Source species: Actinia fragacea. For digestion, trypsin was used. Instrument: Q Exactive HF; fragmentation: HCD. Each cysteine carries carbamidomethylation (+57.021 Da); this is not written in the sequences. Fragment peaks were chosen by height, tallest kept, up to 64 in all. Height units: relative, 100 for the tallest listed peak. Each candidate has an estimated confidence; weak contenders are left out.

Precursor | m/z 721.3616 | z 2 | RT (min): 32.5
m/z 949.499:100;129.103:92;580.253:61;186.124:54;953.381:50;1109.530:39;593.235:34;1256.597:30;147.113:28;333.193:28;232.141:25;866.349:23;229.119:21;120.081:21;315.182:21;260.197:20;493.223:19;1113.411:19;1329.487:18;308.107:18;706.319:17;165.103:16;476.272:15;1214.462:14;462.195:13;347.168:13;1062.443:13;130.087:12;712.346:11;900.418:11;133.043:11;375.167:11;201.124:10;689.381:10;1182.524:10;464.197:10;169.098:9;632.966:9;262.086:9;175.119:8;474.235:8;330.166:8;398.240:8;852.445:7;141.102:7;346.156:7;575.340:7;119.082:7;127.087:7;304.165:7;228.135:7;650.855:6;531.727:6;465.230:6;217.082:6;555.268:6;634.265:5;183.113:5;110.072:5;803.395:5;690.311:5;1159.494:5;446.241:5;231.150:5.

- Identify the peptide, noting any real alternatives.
  GKFCPYNVSELK 99%

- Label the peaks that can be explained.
  y1 +K: 147.113
y2 +L: 260.197
y4 +SE: 476.272
y5 +V: 575.340
y6 +N: 689.381
y7 +Y: 852.445
y8 +P: 949.499
y9 +C: 1109.530
y9++: 555.268
y10 +F: 1256.597
b2 +GK: 186.124
b3 +F: 333.193
b4 +C: 493.223
b10: 1182.524
y1-H2O: 129.103
y1-NH3: 130.087
b2-NH3: 169.098
b3-H2O: 315.182
a4: 465.230
int. SE: 217.082
int. FC: 308.107
int. SEL: 330.166
int. PYN: 375.167
int. PYNV: 474.235
int. PYNVSE: 690.311
imm F: 120.081
imm C(cam): 133.043